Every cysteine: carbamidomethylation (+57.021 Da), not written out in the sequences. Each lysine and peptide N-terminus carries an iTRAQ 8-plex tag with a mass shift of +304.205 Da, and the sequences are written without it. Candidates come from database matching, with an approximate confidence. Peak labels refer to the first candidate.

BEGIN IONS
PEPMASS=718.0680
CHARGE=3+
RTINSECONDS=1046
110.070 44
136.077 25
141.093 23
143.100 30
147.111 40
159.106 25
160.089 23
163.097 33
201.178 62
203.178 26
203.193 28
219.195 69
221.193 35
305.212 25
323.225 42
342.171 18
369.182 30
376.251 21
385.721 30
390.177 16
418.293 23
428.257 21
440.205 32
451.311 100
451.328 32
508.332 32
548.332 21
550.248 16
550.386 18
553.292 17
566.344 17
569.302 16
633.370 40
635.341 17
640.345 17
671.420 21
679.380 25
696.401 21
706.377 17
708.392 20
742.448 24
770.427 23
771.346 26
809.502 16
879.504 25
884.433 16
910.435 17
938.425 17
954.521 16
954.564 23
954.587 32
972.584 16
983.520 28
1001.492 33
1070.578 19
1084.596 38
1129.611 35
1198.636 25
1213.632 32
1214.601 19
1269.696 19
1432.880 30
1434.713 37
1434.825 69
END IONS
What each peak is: y1 (451.311); y2 (508.332); y4 (696.401); y5 (809.502); y6 (972.584); y8 (1198.636); y9 (1269.696); y9++ (635.341); b4 (633.370); b5 (770.427); b5++ (385.721); b7 (954.564); y4-NH3 (679.380); y7-NH3 (1084.596); a5 (742.448); imm(H) (110.070); imm(Y) (136.077); tag ion (305.212)
Best match: GTIGHIAPEYLSTGK [secure, 99%]
Chemical formula: C83[13C]14H158N24[15N]2O28
Monoisotopic mass: 2151.2149 Da
Backbone bonds with an ion: 9 of 14
Residues the ladder does not order: G1-G4, P8-E9, S12-T13

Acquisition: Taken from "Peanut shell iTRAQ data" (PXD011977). Sample species: Arachis hypogaea. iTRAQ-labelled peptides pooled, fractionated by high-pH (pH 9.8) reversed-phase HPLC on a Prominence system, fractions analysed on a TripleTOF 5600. The sample: run type: fraction series; material: shell; extract: high-pH reversed-phase peptide fraction; itraq channels: mixed treatment conditions. The sample was digested using trypsin. Spectra from TripleTOF 5600.